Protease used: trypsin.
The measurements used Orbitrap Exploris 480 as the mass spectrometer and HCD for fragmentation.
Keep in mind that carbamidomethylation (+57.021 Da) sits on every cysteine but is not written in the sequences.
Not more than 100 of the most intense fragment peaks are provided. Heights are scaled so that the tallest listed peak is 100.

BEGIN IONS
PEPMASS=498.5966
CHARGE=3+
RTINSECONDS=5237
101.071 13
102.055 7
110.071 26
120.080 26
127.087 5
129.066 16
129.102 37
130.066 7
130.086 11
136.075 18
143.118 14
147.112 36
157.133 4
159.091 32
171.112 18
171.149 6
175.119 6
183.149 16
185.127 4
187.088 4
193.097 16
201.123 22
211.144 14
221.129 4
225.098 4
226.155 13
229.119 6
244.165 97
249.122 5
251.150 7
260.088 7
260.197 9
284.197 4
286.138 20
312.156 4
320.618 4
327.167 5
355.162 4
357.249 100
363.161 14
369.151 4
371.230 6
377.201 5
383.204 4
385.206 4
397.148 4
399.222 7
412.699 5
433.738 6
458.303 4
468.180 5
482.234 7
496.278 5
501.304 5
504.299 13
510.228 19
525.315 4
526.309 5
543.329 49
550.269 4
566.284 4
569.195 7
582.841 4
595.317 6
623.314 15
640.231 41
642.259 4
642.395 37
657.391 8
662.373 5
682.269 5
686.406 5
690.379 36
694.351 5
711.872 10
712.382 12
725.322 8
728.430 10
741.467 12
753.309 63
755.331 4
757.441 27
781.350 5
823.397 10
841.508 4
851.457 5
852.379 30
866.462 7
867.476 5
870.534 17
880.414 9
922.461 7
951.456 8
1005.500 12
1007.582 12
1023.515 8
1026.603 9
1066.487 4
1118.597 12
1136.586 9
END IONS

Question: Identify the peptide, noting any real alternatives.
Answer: {"AGDSHGDIVVWPLK": "99%"}

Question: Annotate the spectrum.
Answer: 147.112 is y_1 | 260.197 is y_2 | 357.249 is y_3 | 543.329 is y_4 | 642.395 is y_5 | 741.467 is y_6 | 371.230 is y_6^2+ | 1026.603 is y_9 | 711.872 is y_13^2+ | 129.066 is b_2 | 468.180 is b_5 | 640.231 is b_7 | 320.618 is b_7^2+ | 753.309 is b_8 | 852.379 is b_9 | 951.456 is b_10 | 129.102 is y_1-H2O | 130.086 is y_1-NH3 | 525.315 is y_4-H2O | 526.309 is y_4-NH3 | 101.071 is a_2 | 725.322 is a_8 | 260.088 is int. GDS | 383.204 is int. VWP | 385.206 is int. GDIV | 397.148 is int. GDSH | 110.071 is imm. H | 159.091 is imm. W
Probable co-eluting peptide: IGDSIHIAEVTLPK (3+, m/z 498.28): 171.112 is b_2 | 244.165 is y_2 | 286.138 is b_3 | 623.314 is b_6 | 686.406 is y_6 | 757.441 is y_7 | 870.534 is y_8 | 1007.582 is y_9 | 1136.586 is b_11